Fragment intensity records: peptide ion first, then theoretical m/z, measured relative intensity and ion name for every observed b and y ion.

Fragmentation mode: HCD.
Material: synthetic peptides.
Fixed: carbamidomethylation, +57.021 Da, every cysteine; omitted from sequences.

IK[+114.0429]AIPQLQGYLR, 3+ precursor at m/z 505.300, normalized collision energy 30
175.119: 1500 <y1>
288.203: 500 <y2>
318.677: 400 <y5²⁺>
319.205: 1100 <b5²⁺>
356.229: 600 <b2>
375.219: 500 <y6²⁺>
383.235: 900 <b6²⁺>
427.266: 2000 <b3>
439.777: 200 <b7²⁺>
451.266: 800 <y3>
487.775: 1100 <y8²⁺>
508.288: 10000 <y4>
540.350: 9102 <b4>
636.346: 9800 <y5>
749.430: 5200 <y6>
765.462: 5698 <b6>
877.489: 500 <y7>
878.546: 900 <b7>
974.542: 200 <y8>

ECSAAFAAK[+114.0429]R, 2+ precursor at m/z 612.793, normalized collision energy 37
175.119: 2500 <y1>
290.081: 1801 <b2>
377.113: 600 <b3>
417.257: 900 <y2>
488.294: 3000 <y3>
559.331: 6099 <y4>
706.399: 10000 <y5>
777.437: 7900 <y6>
848.474: 3999 <y7>
935.506: 7598 <y8>

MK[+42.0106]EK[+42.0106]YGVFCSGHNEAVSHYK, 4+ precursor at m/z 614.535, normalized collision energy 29
147.113: 500 <y1>
301.154: 300 <b4²⁺>
302.153: 700 <b2>
310.176: 800 <y2>
382.686: 400 <b5²⁺>
411.197: 1300 <b6²⁺>
431.196: 600 <b3>
447.235: 500 <y3>
463.539: 300 <y12³⁺>
512.561: 1700 <y13³⁺>
534.267: 1000 <y4>
542.762: 500 <y9²⁺>
571.273: 600 <y10²⁺>
601.301: 3101 <b4>
633.336: 600 <y5>
686.307: 800 <b11²⁺>
694.804: 5298 <y12²⁺>
764.365: 900 <b5>
768.338: 10000 <y13²⁺>
817.873: 1000 <y14²⁺>
821.386: 2900 <b6>
833.415: 300 <y7>
846.383: 2100 <y15²⁺>
920.455: 1000 <b7>
927.915: 300 <y16²⁺>
947.458: 600 <y8>
1084.517: 300 <y9>
1141.538: 300 <y10>
1228.571: 400 <y11>

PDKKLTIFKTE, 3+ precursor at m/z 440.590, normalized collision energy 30
148.060: 10000 <y1>
213.087: 2800 <b2>
235.142: 700 <b4²⁺>
291.684: 2400 <b5²⁺>
341.182: 1400 <b3>
342.208: 2600 <b6²⁺>
377.203: 3601 <y3>
398.750: 1200 <b7²⁺>
426.247: 1200 <y7²⁺>
469.277: 1400 <b4>
472.284: 1100 <b8²⁺>
490.295: 1801 <y8²⁺>
524.271: 6602 <y4>
536.332: 1000 <b9²⁺>
554.342: 1801 <y9²⁺>
582.361: 1300 <b5>
611.856: 5298 <y10²⁺>
637.356: 2200 <y5>
683.409: 900 <b6>
738.403: 1600 <y6>
796.493: 500 <b7>
851.487: 700 <y7>
943.561: 500 <b8>
979.582: 400 <y8>

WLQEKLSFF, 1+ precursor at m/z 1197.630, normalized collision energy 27
300.171: 2100 <b2>
428.229: 2500 <b3>
557.272: 3101 <b4>
641.366: 3701 <y5>
685.367: 3701 <b5>
798.451: 10000 <b6>
885.483: 3899 <b7>
1032.551: 1400 <b8>

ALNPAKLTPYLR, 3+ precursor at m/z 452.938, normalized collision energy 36
175.119: 2700 <y1>
185.128: 3000 <b2>
274.663: 1600 <y4²⁺>
288.203: 1000 <y2>
299.171: 500 <b3>
325.187: 200 <y5²⁺>
445.777: 800 <y7²⁺>
451.266: 1899 <y3>
481.295: 300 <y8²⁺>
529.821: 900 <y9²⁺>
548.319: 10000 <y4>
586.843: 200 <y10²⁺>
649.367: 5498 <y5>
708.440: 300 <b7>
762.451: 7500 <y6>
890.546: 3999 <y7>
961.583: 2200 <y8>
1058.636: 200 <y9>

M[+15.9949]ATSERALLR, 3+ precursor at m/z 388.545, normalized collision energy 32
175.119: 6099 <y1>
219.080: 800 <b2>
288.203: 2900 <y2>
314.716: 3401 <y5²⁺>
379.238: 2500 <y6²⁺>
401.287: 1801 <y3>
422.754: 8501 <y7²⁺>
472.324: 3101 <y4>
473.277: 10000 <y8²⁺>
508.796: 7598 <y9²⁺>

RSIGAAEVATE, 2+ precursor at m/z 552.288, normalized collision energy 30
148.060: 3999 <y1>
249.108: 9102 <y2>
278.664: 300 <b6²⁺>
320.145: 1100 <y3>
343.185: 1700 <b7²⁺>
357.224: 100 <b3>
392.719: 2800 <b8²⁺>
414.246: 300 <b4>
428.238: 1000 <b9²⁺>
478.762: 1400 <b10²⁺>
485.283: 700 <b5>
556.320: 1400 <b6>
685.363: 10000 <b7>
784.431: 7700 <b8>
855.468: 9502 <b9>
956.516: 1600 <b10>

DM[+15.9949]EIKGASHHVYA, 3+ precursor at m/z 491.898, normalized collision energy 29
253.118: 5898 <y2>
263.070: 1700 <b2>
317.149: 100 <b5²⁺>
352.187: 200 <y3>
357.172: 200 <y6²⁺>
381.179: 200 <b7²⁺>
392.112: 1300 <b3>
421.201: 400 <y8²⁺>
424.695: 100 <b8²⁺>
485.249: 1100 <y9²⁺>
489.246: 400 <y4>
493.224: 500 <b9²⁺>
505.196: 400 <b4>
541.791: 1100 <y10²⁺>
561.753: 9702 <b10²⁺>
606.312: 3301 <y11²⁺>
611.288: 10000 <b11²⁺>
626.305: 500 <y5>
679.830: 300 <y12²⁺>
690.313: 200 <b6>
692.819: 1801 <b12²⁺>
713.337: 500 <y6>
761.350: 200 <b7>
841.395: 600 <y8>
848.382: 100 <b8>
985.441: 1500 <b9>

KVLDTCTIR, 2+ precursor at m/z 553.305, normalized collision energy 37
175.119: 2308 <y1>
228.171: 1077 <b2>
288.203: 462 <y2>
341.255: 462 <b3>
389.251: 462 <y3>
456.282: 308 <b4>
549.281: 769 <y4>
650.329: 6923 <y5>
765.356: 3847 <y6>
878.440: 10000 <y7>
977.508: 4001 <y8>

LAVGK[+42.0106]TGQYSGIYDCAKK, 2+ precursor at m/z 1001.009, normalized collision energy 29
147.113: 1100 <y1>
185.128: 5898 <b2>
275.208: 1500 <y2>
284.197: 1400 <b3>
341.218: 2800 <b4>
346.245: 1000 <y3>
506.276: 7700 <y4>
511.324: 2800 <b5>
612.372: 1200 <b6>
621.302: 3999 <y5>
745.851: 2400 <y13²⁺>
784.366: 8599 <y6>
830.904: 1500 <y14²⁺>
859.414: 7202 <y15²⁺>
908.949: 6401 <y16²⁺>
944.467: 1200 <y17²⁺>
954.471: 5601 <y8>
1041.503: 8398 <y9>
1204.567: 8701 <y10>
1332.625: 1500 <y11>
1389.647: 10000 <y12>
1490.694: 9702 <y13>
1717.821: 1400 <y15>

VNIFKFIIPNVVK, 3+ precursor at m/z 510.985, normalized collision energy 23
147.113: 200 <y1>
214.119: 2300 <b2>
278.676: 2800 <y5²⁺>
327.203: 600 <b3>
335.218: 500 <y6²⁺>
375.221: 100 <b6²⁺>
431.763: 800 <b7²⁺>
459.293: 200 <y4>
488.305: 600 <b8²⁺>
529.342: 500 <y9²⁺>
556.345: 10000 <y5>
602.366: 200 <b5>
602.876: 1899 <y10²⁺>
659.418: 4700 <y11²⁺>
669.429: 1400 <y6>
716.440: 3999 <y12²⁺>
749.434: 800 <b6>
782.513: 400 <y7>
862.519: 3301 <b7>
929.582: 400 <y8>
975.603: 600 <b8>

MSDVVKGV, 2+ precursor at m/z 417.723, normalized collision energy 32
118.086: 400 <y1>
175.108: 500 <y2>
219.080: 1801 <b2>
303.203: 10000 <y3>
334.107: 1400 <b3>
402.271: 3201 <y4>
433.175: 300 <b4>
501.340: 1200 <y5>
616.366: 1899 <y6>
703.398: 3601 <y7>